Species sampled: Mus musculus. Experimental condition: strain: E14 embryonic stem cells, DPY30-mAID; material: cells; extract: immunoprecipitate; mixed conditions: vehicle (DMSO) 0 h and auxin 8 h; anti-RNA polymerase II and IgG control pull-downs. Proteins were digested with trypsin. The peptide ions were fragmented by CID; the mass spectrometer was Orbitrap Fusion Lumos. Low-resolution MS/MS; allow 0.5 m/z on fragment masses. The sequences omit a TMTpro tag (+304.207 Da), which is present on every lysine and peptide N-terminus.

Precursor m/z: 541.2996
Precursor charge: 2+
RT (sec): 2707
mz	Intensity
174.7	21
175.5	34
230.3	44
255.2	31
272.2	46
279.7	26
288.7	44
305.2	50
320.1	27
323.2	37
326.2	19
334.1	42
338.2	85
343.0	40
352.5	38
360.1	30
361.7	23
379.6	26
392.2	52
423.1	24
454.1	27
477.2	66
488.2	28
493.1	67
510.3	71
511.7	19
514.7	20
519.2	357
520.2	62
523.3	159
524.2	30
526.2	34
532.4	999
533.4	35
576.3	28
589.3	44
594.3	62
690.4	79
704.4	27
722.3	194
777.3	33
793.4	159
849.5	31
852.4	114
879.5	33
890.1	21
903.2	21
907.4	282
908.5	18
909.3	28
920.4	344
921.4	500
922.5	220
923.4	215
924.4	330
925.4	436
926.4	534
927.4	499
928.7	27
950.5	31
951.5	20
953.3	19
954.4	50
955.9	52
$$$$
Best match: STTQANR 0.99
Modifications: only the fixed ones; Explained intensity: 29%; Bond coverage: 6 of 6; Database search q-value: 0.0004; Protein's organism: Mus musculus; Residues the ladder does not order: none
Peaks accounted for: y3 at 360.1; b1 at 392.2; y4 at 488.2; b2 at 493.1; precursor-H2O^2 at 532.4; b3-H2O at 576.3; y5 at 589.3; b3 at 594.3; y6 at 690.4; b4-H2O at 704.4; b4 at 722.3; b5 at 793.4; a6 at 879.5; b6 at 907.4; b6 M+1 at 908.5